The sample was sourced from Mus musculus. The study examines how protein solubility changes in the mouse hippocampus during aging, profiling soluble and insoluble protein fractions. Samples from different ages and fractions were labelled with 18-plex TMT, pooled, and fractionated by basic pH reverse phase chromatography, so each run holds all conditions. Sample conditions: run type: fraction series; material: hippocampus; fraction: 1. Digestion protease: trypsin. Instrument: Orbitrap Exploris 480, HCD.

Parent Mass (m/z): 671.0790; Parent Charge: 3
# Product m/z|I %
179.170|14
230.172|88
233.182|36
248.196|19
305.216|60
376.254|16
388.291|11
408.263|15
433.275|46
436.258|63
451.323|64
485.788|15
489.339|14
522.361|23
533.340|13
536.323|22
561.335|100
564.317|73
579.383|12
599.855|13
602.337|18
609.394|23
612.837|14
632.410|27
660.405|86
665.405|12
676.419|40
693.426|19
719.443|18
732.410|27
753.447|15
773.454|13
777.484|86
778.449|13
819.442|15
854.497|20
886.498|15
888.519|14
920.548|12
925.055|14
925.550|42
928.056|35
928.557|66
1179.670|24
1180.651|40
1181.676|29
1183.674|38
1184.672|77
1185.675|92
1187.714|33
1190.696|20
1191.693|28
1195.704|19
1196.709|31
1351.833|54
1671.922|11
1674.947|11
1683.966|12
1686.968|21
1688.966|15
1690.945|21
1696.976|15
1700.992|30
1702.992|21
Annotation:
b2	561.335
b3	660.405
y1	451.323
whole tag	305.216
y6	1351.833
b1	433.275
y6²⁺	676.419
a3	632.410
y3	693.426
b5	886.498
a2	533.340
int. PEK(tmtpro)N	773.454
y2	579.383
precursor-NH3³⁺	665.405
Ranked matches:
1. (tmtpro)-QQVPEK(tmtpro)NQK(tmtpro) (confident, 99%)
PTMs: a TMTpro tag on the N-terminus, a TMTpro tag on K6 and a TMTpro tag on K9; Molecular formula: C70[13C]21H154N18[15N]6O25; Bond coverage: 7 of 8; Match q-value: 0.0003; Observed mass: 2010.215 Da; Stretches of unproven order: P4-E5
Likely interfering peptide: (tmtpro)-MQPASAK(tmtpro), 2+, precursor 670.90. Ions: y2 522.361, b2 564.317, y3 609.394, b4 732.410, y5 777.484, b5 819.442